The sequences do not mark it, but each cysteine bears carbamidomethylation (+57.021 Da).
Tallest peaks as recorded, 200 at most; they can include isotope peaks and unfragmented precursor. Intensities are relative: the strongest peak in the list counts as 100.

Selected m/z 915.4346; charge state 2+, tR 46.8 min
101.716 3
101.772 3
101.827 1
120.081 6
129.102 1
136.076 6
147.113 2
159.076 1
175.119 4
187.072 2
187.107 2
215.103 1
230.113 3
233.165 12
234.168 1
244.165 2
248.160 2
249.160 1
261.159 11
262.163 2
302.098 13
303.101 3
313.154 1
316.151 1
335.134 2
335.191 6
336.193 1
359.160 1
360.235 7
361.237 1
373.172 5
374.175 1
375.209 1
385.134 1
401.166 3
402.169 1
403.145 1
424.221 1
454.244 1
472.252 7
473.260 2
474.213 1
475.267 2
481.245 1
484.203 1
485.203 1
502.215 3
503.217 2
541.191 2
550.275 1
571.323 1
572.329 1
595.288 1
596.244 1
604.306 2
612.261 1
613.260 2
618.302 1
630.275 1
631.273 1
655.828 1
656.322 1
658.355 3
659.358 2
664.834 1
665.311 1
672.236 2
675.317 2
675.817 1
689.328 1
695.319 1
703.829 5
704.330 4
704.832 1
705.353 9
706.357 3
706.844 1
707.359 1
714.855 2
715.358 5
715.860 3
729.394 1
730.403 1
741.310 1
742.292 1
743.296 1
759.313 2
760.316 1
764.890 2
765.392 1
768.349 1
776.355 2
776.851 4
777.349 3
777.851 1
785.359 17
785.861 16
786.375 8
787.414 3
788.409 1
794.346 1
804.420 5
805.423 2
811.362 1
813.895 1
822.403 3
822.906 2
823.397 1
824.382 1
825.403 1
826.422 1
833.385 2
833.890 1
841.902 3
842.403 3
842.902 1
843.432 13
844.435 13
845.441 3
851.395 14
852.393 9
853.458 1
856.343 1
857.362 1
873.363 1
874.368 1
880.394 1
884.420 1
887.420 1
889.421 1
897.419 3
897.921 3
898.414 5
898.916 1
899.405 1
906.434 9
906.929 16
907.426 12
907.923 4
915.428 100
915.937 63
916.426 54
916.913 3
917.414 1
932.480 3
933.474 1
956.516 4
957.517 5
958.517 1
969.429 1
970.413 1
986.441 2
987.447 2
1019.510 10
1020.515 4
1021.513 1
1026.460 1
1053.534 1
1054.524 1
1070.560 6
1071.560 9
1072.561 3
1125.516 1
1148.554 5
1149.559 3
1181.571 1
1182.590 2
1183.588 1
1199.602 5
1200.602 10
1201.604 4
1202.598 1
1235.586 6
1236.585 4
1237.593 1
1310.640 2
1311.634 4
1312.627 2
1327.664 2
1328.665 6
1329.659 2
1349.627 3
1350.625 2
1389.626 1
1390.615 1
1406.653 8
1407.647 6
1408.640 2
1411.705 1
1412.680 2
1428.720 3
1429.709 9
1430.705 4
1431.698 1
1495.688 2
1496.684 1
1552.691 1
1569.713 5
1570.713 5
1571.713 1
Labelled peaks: y1 +R 175.119, y3 +GK 360.235, y4 +D 475.267, y5 +E 604.306, y6 +T 705.353, y7 +V 804.420, y8 +Q 932.480, y9 +S 1019.510, y10 +E 1148.554, y11 +S 1235.586, y11++ 618.302, y12 +N 1349.627, y12++ 675.317, y13 +G 1406.653, y13++ 703.829, y14 +Y 1569.713, y14++ 785.359, y15++ +L 841.902, b2 +FL 261.159, b3 +Y 424.221, b4 +G 481.245, b5 +N 595.288, b7 +SE 811.362, b9 +SQ 1026.460, b10 +V 1125.516, y13-NH3 1389.626, y13-NH3++ 695.319, y14-NH3 1552.691, y14-H2O++ 776.355, y14-NH3++ 776.851, y15-NH3++ 833.385, a2 233.165, precursor-H2O++ 906.434, precursor-NH3++ 906.929, internal-EDG 302.098, internal-YGN 335.134, internal-TEDG 403.145, imm. F 120.081, imm. Y 136.076, a2 isotope 234.168, b2 isotope 262.163, internal-EDG isotope 303.101, y3 isotope 361.237, y12++ isotope 675.817, y13++ isotope 704.330, y13++ 2nd isotope 704.832, y6 isotope 706.357, y6 2nd isotope 707.359, y14-NH3++ isotope 777.349, y14-NH3++ 2nd isotope 777.851, y14++ isotope 785.861, y7 isotope 805.423, y15-NH3++ isotope 833.890, y15++ isotope 842.403, y15++ 2nd isotope 842.902, precursor-NH3++ isotope 907.426, precursor-NH3++ 2nd isotope 907.923, y9 isotope 1020.515, y9 2nd isotope 1021.513, y10 isotope 1149.559, y11 isotope 1236.585, y11 2nd isotope 1237.593, y12 isotope 1350.625, y13 isotope 1407.647, y13 2nd isotope 1408.640, y14 isotope 1570.713, y14 2nd isotope 1571.713
Peptide call: FLYGNSESQVTEDGKR (99%)
PTMs: none | Molecular formula: C78H120N22O29 | Theoretical neutral mass: 1828.8592 Da | Precursor mass error: -2.5 ppm | Share of listed intensity explained: 34% | Backbone bonds with an ion: 14 of 15 | Neutral mass: 1828.855 Da | Order not fixed by the main ion series: G14-K15

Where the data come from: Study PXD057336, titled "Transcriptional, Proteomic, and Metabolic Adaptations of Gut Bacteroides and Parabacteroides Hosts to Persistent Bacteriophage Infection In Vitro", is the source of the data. The peptides result from digestion with trypsin. Fragmentation by HCD; spectra measured on Orbitrap Exploris 480.